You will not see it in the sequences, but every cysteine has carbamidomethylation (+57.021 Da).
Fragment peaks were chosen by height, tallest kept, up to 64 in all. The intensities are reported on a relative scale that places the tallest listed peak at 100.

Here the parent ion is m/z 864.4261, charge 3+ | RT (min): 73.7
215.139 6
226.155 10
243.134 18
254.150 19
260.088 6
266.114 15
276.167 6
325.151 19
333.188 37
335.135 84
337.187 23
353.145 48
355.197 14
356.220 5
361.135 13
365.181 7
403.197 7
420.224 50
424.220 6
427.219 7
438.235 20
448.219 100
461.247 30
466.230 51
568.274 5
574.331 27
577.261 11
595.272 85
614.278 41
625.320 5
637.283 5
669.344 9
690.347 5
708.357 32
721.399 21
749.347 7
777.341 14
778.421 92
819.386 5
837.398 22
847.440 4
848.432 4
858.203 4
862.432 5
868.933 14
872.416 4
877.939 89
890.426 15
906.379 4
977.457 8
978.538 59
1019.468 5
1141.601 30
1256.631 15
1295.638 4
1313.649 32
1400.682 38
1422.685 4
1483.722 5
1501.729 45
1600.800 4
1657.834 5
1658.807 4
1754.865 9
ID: (-17.03)-QGPSLELEPGVTSGDYLSGFLQGTR
Chance of being right: 99%
Modifications: cyclisation to pyroglutamate on the N-terminus; Calculated monoisotopic mass: 2590.2551 Da; Mass error: +0.5 ppm; Source protein: Glucose-6-phosphate isomerase (pgi, P52983); Precursor neutral mass: 2590.256 Da; Order not fixed by the main ion series: Q1-P3, P9-G10, L17-S18, T24-R25
Fragment matches:
276.17: y2
333.19: y3
461.25: y4
574.33: y5
721.40: y6
778.42: y7
978.54: y9
1141.60: y10
1256.63: y11
1313.65: y12
1400.68: y13
1501.73: y14
1600.80: y15
1754.87: y17
877.94: y17 2+
266.11: b3
353.15: b4
466.23: b5
595.27: b6
708.36: b7
837.40: b8
847.44: y8-H2O
848.43: y8-NH3
1295.64: y12-H2O
1483.72: y14-H2O
868.93: y17-H2O 2+
335.14: b4-H2O
448.22: b5-H2O
577.26: b6-H2O
690.35: b7-H2O
819.39: b8-H2O
325.15: a4
438.24: a5
215.14: LE-CO internal
243.13: LE internal
254.15: PGV internal
260.09: SGD internal
355.20: GPSL internal
356.22: LEL internal
361.14: TSGD internal
427.22: PSLE internal
669.34: PSLELE internal

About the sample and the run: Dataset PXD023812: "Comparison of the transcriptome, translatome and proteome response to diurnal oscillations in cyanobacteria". The sample analysed here came from Synechocystis sp. PCC 6803 substr. GT-I. Recorded for this sample: strain: PCC 6803 substrain GT-I; material: cells; medium: BG-11; setting: turbidostat photobioreactor, artificial day-night light regime, 7% CO2. Digestion: trypsin. Precursors were fragmented using HCD; instrument: Q Exactive HF.